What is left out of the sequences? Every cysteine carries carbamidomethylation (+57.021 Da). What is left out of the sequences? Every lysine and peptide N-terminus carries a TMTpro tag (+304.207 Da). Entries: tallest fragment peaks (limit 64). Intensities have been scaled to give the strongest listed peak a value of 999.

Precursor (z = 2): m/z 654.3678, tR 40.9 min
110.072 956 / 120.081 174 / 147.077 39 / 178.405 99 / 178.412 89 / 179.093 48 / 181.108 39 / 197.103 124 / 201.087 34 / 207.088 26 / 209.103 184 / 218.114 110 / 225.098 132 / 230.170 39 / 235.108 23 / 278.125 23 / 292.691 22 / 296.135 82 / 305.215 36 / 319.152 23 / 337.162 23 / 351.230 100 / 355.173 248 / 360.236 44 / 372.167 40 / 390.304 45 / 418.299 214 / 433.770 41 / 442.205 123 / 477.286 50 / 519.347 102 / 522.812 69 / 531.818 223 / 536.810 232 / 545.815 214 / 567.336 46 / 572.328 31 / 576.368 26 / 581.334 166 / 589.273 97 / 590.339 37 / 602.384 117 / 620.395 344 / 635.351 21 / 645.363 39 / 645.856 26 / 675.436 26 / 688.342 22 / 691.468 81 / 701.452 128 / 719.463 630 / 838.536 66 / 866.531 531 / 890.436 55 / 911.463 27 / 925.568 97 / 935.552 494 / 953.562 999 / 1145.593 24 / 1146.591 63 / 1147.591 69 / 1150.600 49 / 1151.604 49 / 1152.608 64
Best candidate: ITTVFSHAQ (almost certain, 99%)
Calculated monoisotopic mass: 1306.7206 Da | Precursor error: +0.3 ppm | Bond coverage: 8 of 8 | Observed mass: 1306.721 Da | Cleavage: one end was not made by the enzyme | Residues whose order the peaks leave open: none
Annotation: b6 = 953.562 | Imm-H = 110.072 | b4 = 719.463 | b5 = 866.531 | b6-H2O = 935.552 | b3 = 620.395 | y3 = 355.173 | b7-H2O^2 = 536.810 | b7^2 = 545.815 | b1 = 418.299 | int. HA = 209.103 | Imm-F = 120.081 | b8^2 = 581.334 | int. SH = 225.098 | b4-H2O = 701.452 | int. SH-CO = 197.103 | y4 = 442.205 | b3-H2O = 602.384 | y2 = 218.114 | b2 = 519.347 | y5 = 589.273 | a6 = 925.568 | int. SHA = 296.135 | a4 = 691.468 | a5 = 838.536 | y8 = 890.436 | a1 = 390.304 | int. FSH = 372.167 | int. HA-CO = 181.108 | prec-H2O^2 = 645.363 | y1 = 147.077 | tag ion = 305.215 | y2-NH3 = 201.087 | b8-H2O^2 = 572.328 | prec-NH3^2 = 645.856 | int. SH-H2O = 207.088 | int. SHA-H2O = 278.125 | int. FS = 235.108 | y3-H2O = 337.162 | y6 = 688.342

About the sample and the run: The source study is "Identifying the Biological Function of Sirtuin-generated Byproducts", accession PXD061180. This one is from Homo sapiens. Sample conditions: strain: HCT116; material: cell lysate; extract: soluble fraction after 48-58 °C heat gradient; multiplexed treatments: water control, O-acetyl-ADP-ribose, ADP-ribose, nicotinamide, NAD, AMP (1 mM each). Protease for the digest: trypsin. MS2 spectra: HCD, acquired on Orbitrap Fusion Lumos.